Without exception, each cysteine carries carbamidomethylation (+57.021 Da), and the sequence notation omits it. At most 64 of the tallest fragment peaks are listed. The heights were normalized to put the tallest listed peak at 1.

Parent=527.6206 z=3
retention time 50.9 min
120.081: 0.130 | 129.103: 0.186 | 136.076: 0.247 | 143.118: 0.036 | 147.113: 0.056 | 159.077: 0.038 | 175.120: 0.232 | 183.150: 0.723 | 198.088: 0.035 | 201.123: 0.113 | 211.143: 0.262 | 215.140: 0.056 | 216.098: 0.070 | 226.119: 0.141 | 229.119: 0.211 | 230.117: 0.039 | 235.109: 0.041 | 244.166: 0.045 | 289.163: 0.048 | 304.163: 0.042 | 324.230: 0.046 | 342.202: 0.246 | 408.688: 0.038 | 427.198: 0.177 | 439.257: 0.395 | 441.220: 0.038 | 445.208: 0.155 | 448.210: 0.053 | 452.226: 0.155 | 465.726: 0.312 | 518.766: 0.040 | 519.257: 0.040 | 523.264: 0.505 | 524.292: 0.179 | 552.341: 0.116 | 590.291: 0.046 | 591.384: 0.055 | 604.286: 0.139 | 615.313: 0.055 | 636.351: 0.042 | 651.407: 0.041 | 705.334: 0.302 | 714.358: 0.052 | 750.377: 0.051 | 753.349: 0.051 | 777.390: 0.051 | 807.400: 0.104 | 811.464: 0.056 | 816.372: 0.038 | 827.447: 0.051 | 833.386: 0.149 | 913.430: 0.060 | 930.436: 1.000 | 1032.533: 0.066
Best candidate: PILDIVPQTYHER
Confidence in the match: confident
PTMs: none | Formula: C72H113N19O21 | Mass error: +2.6 ppm | Intensity explained: 64% | Bond coverage: 11 of 12 | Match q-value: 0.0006 | Protein match: Fructose-1,6-bisphosphatase class 1 (fbp, Q578Z3) | Protein's organism: Brucella abortus | Order taken from the database: P1-I2
Annotation: 930.436 is y7, 183.150 is a2, 439.257 is b4, 465.726 is y7++, 705.334 is y5, 211.143 is b2, 136.076 is imm(Y), 342.202 is int(ILD), 175.120 is y1, 229.119 is int(LD), 833.386 is y6, 226.119 is int(PQ), 604.286 is y4, 552.341 is b5, 201.123 is int(LD-CO), 913.430 is y7-NH3, 324.230 is b3, 304.163 is y2, 651.407 is b6, 441.220 is y3, 816.372 is y6-NH3, 408.688 is y6-NH3++

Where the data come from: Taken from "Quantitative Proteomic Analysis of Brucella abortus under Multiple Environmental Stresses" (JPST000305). The sample under study is from Brucella abortus. Sample details: strain: 104-M; material: cells. Protein cleavage by trypsin. Data were collected on Q Exactive.